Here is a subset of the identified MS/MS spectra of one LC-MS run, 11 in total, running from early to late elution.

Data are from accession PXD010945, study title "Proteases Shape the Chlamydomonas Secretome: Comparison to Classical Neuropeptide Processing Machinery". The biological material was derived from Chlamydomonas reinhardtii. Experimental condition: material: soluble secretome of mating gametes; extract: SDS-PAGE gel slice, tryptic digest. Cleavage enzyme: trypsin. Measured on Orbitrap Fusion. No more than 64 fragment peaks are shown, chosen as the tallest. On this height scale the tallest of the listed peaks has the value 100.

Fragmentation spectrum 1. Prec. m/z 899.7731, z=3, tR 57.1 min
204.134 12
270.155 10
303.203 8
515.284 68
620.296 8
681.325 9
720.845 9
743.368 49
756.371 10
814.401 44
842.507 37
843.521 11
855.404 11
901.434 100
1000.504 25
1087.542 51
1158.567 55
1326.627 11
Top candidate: AASSQVHSDKDLSNVASVSAGGNPDVGK (confidence 90%)
Modifications: none
Error: -1.0 ppm
Backbone bonds with an ion: 13 of 27
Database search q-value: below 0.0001
Peaks accounted for: {"y2": 204.134, "y3": 303.203, "y5": 515.284, "b12 2+": 620.296, "b7": 681.325, "b14 2+": 720.845, "y8": 743.368, "y9": 814.401, "y10": 901.434, "y11": 1000.504, "y12": 1087.542, "y13": 1158.567, "b13": 1326.627}

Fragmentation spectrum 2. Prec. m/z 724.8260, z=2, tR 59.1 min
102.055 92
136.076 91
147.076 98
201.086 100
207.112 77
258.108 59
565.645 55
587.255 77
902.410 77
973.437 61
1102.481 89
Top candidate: AYTNHPAFAEAEGA (confidence 90%)
Modifications: none
Error: +0.4 ppm
Backbone bonds with an ion: 5 of 13
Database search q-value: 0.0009
Peaks accounted for: {"imm(E)": 102.055, "imm(Y)": 136.076, "y2": 147.076, "internal-AE": 201.086, "a2": 207.112, "y3-H2O": 258.108, "b5": 587.255, "b8": 902.410, "b9": 973.437, "b10": 1102.481}

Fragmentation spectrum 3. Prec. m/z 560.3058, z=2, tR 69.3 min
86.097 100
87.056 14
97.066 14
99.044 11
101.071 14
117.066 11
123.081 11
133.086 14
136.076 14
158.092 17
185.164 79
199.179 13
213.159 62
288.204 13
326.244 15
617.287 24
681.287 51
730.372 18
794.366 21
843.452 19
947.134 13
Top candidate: LVLLGEM(+15.99)GSGK (confidence 90%)
Modifications: oxidation on M7
Error: -3.1 ppm
Backbone bonds with an ion: 3 of 10
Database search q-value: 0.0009
Peaks accounted for: {"imm(L/I)": 86.097, "a2": 185.164, "b2": 213.159, "b3": 326.244, "y7-CH4SO": 617.287, "y7": 681.287, "y8-CH4SO": 730.372, "y8": 794.366, "y9-CH4SO": 843.452}

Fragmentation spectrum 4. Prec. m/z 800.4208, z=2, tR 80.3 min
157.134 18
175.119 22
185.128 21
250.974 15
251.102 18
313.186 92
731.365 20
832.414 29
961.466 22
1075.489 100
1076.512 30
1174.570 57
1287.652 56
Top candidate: ALQLVNETGGIEEAR (confidence 99%)
Modifications: none
Error: +0.4 ppm
Backbone bonds with an ion: 8 of 14
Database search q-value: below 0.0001
Peaks accounted for: {"a2": 157.134, "y1": 175.119, "b2": 185.128, "b3": 313.186, "y7": 731.365, "y8": 832.414, "y9": 961.466, "y10": 1075.489, "y11": 1174.570, "y12": 1287.652}

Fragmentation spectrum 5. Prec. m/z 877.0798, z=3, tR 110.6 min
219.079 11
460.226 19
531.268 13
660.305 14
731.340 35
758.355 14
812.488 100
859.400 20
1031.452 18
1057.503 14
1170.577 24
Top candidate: DSGLFTHVAELPIM(+15.99)AGDGAAEAGGGGGR (confidence 90%)
Modifications: oxidation on M14
Error: -2.4 ppm
Backbone bonds with an ion: 9 of 27
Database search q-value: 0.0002
Peaks accounted for: {"internal-M(+15.99)A": 219.079, "y6": 460.226, "y7": 531.268, "y8": 660.305, "y9": 731.340, "b7": 758.355, "y11": 859.400, "y13": 1031.452, "b10": 1057.503, "b11": 1170.577}

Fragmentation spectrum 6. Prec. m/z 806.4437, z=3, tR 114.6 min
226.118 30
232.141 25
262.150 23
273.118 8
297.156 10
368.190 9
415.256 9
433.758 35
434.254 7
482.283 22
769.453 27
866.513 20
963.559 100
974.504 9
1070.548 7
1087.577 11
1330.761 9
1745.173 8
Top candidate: LTVTPNYGQLPAGAAPPPLVLDGR (confidence 90%)
Modifications: none
Error: -0.9 ppm
Backbone bonds with an ion: 7 of 23
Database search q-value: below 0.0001
Peaks accounted for: {"internal-PAG": 226.118, "y2": 232.141, "internal-PAGA": 297.156, "internal-PAGAA": 368.190, "b4": 415.256, "y8 2+": 433.758, "y9 2+": 482.283, "y7": 769.453, "y8": 866.513, "y9": 963.559, "b9": 974.504, "b10-NH3": 1070.548, "b10": 1087.577, "y14": 1330.761}

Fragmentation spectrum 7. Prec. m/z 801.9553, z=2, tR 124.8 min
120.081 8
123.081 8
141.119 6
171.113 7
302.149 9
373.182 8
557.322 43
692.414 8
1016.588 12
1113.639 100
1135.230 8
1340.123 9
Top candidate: VAFTAPPNLGTFVLR (confidence 90%)
Modifications: none
Error: +1.9 ppm
Backbone bonds with an ion: 4 of 14
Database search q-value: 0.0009
Peaks accounted for: {"imm(F)": 120.081, "b2": 171.113, "y10 2+": 557.322, "y6": 692.414, "y9": 1016.588, "y10": 1113.639}

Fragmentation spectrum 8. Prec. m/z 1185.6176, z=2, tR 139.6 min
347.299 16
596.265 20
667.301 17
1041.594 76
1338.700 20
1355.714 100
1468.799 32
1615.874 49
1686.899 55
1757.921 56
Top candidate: GAGVDNVAAFIGQEPDTIINQLK (confidence 90%)
Modifications: none
Error: -0.9 ppm
Backbone bonds with an ion: 6 of 22
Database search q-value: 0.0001
Peaks accounted for: {"b7-NH3": 596.265, "b8-NH3": 667.301, "y9": 1041.594, "y12-NH3": 1338.700, "y12": 1355.714, "y13": 1468.799, "y14": 1615.874, "y15": 1686.899, "y16": 1757.921}

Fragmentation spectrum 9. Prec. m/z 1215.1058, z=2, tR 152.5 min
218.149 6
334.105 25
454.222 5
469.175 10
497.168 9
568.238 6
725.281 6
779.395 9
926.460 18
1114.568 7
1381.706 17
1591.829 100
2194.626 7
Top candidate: AM(+15.99)DYVELPIGGEIVFGDEFLAK (confidence 90%)
Modifications: oxidation on M2
Error: +4.0 ppm
Backbone bonds with an ion: 8 of 21
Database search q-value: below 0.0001
Peaks accounted for: {"y2": 218.149, "b3": 334.105, "a4": 469.175, "b4": 497.168, "b6": 725.281, "y7": 779.395, "y8": 926.460, "y13": 1381.706, "y15": 1591.829}

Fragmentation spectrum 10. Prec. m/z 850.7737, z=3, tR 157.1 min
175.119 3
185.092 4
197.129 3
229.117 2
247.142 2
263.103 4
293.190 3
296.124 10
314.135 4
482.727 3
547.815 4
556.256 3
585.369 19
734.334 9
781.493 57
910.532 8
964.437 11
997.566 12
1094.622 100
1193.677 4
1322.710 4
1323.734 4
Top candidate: FDTAEAVFTFVEVPSEPVPSLLR (confidence 90%)
Modifications: none
Error: -2.4 ppm
Backbone bonds with an ion: 10 of 22
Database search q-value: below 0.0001
Peaks accounted for: {"y1": 175.119, "internal-PS": 185.092, "internal-VP": 197.129, "internal-VE": 229.117, "internal-VF": 247.142, "b2": 263.103, "y5 2+": 293.190, "internal-PSE-H2O": 296.124, "internal-PSE": 314.135, "y10 2+": 547.815, "y5": 585.369, "b7": 734.334, "y7": 781.493, "y8": 910.532, "b9-H2O": 964.437, "y9": 997.566, "y10": 1094.622, "y11": 1193.677, "y12": 1322.710}

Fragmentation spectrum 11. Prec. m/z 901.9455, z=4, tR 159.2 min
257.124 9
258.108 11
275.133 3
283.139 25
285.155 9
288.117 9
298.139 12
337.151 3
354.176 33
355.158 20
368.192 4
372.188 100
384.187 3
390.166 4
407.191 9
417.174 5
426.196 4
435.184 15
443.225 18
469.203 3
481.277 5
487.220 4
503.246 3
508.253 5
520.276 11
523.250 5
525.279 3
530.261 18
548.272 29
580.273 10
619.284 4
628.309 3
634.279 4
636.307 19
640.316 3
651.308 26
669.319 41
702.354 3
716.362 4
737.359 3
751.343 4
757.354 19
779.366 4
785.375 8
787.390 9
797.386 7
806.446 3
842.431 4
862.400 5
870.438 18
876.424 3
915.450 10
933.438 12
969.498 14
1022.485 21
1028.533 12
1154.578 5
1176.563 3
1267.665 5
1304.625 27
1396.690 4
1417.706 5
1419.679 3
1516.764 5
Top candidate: TEGFLPAAQIM(+15.99)EIVGQIEAGQTPGQPQQPEAPQQ (confidence 90%)
Modifications: oxidation on M11
Error: +0.4 ppm
Backbone bonds with an ion: 16 of 33
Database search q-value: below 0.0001
Peaks accounted for: {"y2-H2O": 257.124, "y2-NH3": 258.108, "y2": 275.133, "internal-PGQ": 283.139, "internal-VGQ": 285.155, "b3": 288.117, "internal-PEA": 298.139, "y3-H2O": 354.176, "y3-NH3": 355.158, "internal-PAAQ": 368.192, "y3": 372.188, "internal-GQTP": 384.187, "internal-IM(+15.99)E": 390.166, "a4": 407.191, "b4-H2O": 417.174, "y4-NH3": 426.196, "b4": 435.184, "y4": 443.225, "internal-PAAQI": 481.277, "internal-PGQPQ": 508.253, "a5": 520.276, "internal-PEAPQ": 523.250, "b5-H2O": 530.261, "b5": 548.272, "internal-PQQPE": 580.273, "internal-PAAQIM(+15.99)": 628.309, "internal-PGQPQQ": 636.307, "y6-H2O": 651.308, "y6": 669.319, "b7": 716.362, "y7-H2O": 779.366, "b8": 787.390, "y7": 797.386, "b9": 915.450, "y9": 1022.485, "b10": 1028.533, "b12": 1304.625, "b13": 1417.706, "b14": 1516.764}